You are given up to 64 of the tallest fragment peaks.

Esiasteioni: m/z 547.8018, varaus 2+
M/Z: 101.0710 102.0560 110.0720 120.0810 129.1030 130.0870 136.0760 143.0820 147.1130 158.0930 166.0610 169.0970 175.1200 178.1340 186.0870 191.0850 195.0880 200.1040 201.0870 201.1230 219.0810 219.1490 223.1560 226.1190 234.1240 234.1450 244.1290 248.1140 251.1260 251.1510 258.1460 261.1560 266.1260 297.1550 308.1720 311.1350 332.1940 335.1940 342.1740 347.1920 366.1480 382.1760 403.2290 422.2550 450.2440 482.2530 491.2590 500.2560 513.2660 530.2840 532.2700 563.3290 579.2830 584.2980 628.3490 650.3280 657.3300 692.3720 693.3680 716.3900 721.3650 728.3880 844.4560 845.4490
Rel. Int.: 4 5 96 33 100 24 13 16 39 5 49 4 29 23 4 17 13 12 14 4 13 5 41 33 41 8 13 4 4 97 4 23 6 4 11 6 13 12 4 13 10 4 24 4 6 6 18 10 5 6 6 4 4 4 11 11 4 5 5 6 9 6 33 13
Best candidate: LHGAALEAANK (0.99)
Mods: none
Monoisotopic mass: 1093.5880 Da
Error: +0.9 ppm
Matched intensity: 60%
Protein: Fatty acid synthase subunit alpha (cel-1, V5IMT9)
Species: Neurospora crassa
Peaks accounted for: 147.1130 y_1; 261.1560 y_2; 332.1940 y_3; 403.2290 y_4; 532.2700 y_5; 716.3900 y_7; 844.4560 y_9; 491.2590 y_10^2; 251.1510 b_2; 308.1720 b_3; 450.2440 b_5; 563.3290 b_6; 692.3720 b_7; 129.1030 y_1-H2O; 130.0870 y_1-NH3; 244.1290 y_2-NH3; 482.2530 y_10-H2O^2; 223.1560 a_2; 143.0820 int AA; 158.0930 int AN-CO; 186.0870 int AN; 195.0880 int HG; 200.1040 int GAA; 201.0870 int EA; 266.1260 int HGA; 102.0560 imm E; 110.0720 imm H

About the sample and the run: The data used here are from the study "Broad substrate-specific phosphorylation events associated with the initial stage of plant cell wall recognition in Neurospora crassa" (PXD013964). The sample is from Neurospora crassa. Sample details: strain: FGSC 2489; genotype: wild type; medium: Vogel's salts, pre-grown on 2% sucrose; treatment: D-galacturonic acid + L-rhamnose; dose: 1 mM each; time: 2 minute. Protein cleavage by trypsin. For these measurements the instrument was Q Exactive.